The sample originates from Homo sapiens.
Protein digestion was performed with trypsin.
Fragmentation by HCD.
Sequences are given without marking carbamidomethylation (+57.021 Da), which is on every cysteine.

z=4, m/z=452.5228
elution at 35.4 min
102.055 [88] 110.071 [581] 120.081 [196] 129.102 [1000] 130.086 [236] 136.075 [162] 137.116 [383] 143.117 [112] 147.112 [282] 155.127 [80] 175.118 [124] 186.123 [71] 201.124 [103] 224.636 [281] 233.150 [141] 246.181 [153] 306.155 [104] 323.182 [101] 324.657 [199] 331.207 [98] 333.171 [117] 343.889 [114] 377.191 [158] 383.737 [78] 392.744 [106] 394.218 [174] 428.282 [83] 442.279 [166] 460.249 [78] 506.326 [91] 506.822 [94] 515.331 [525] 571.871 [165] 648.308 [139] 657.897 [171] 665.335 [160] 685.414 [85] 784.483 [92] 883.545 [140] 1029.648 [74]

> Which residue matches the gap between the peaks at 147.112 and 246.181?
Here the gap is 99.069, a match for valine (V) with its residue mass of 99.068.

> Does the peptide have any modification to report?
No reportable modification.

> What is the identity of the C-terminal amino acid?
Lysine (K)

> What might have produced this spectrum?
KGHAVGDIPGVRFKVVK
How sure: very strong

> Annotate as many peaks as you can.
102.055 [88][unknown] 110.071 [581][Imm-H] 120.081 [196][Imm-F] 129.102 [1000][y1-H2O] 130.086 [236][y1-NH3] 136.075 [162][unknown] 137.116 [383][unknown] 143.117 [112][unknown] 147.112 [282][y1] 155.127 [80][unknown] 175.118 [124][unknown] 186.123 [71][b2] 201.124 [103][unknown] 224.636 [281][unknown] 233.150 [141][unknown] 246.181 [153][y2] 306.155 [104][b3-NH3] 323.182 [101][b3] 324.657 [199][b7-NH3 2+] 331.207 [98][unknown] 333.171 [117][b7 2+] 343.889 [114][y9 3+] 377.191 [158][b4-NH3] 383.737 [78][unknown] 392.744 [106][unknown] 394.218 [174][b4] 428.282 [83][unknown] 442.279 [166][unknown] 460.249 [78][unknown] 506.326 [91][unknown] 506.822 [94][y9-NH3 2+] 515.331 [525][y9 2+] 571.871 [165][y10 2+] 648.308 [139][b7-NH3] 657.897 [171][y12 2+] 665.335 [160][b7] 685.414 [85][internal PGVRFK] 784.483 [92][unknown] 883.545 [140][unknown] 1029.648 [74][y9]

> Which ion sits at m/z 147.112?
m/z 147.112 is due to y1, that is, the last residue (K), charge 1+.